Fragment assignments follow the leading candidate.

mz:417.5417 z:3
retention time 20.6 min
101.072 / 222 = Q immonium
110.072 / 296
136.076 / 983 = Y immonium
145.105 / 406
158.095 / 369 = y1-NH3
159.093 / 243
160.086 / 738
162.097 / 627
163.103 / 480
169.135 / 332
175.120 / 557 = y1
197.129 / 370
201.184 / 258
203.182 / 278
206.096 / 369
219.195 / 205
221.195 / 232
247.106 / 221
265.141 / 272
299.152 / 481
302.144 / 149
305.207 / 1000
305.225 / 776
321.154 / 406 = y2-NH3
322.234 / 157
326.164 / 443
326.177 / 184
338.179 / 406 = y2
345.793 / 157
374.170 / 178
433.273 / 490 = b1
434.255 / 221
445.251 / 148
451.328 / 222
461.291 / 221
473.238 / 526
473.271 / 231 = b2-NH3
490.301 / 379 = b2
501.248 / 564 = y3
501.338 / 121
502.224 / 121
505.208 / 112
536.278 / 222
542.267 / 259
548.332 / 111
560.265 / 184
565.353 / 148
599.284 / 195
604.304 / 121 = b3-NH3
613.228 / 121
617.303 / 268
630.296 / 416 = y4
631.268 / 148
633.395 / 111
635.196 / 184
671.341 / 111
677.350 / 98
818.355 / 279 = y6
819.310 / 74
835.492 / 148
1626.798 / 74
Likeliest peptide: [iTRAQ8plex]-QGMEYYR, 0.99
Elemental formula: C48[13C]7H83N14[15N]O16S
Precursor error: -2.8 ppm
Bond coverage: 6 of 6
Protein: Acylamino-acid-releasing enzyme (RNF123, A0ABI7ZM50)
Location: 707-713
Taxon: Felis catus
Observed mass: 1249.603 Da

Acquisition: The sample comes from Felis catus. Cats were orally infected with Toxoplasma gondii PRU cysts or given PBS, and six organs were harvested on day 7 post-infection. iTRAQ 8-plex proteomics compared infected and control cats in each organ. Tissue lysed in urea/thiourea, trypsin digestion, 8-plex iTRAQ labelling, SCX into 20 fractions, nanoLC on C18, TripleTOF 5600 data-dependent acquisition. Sample details: time: 7 days post-infection. Proteins were subjected to digestion with trypsin. Note that the instrument was TripleTOF 5600.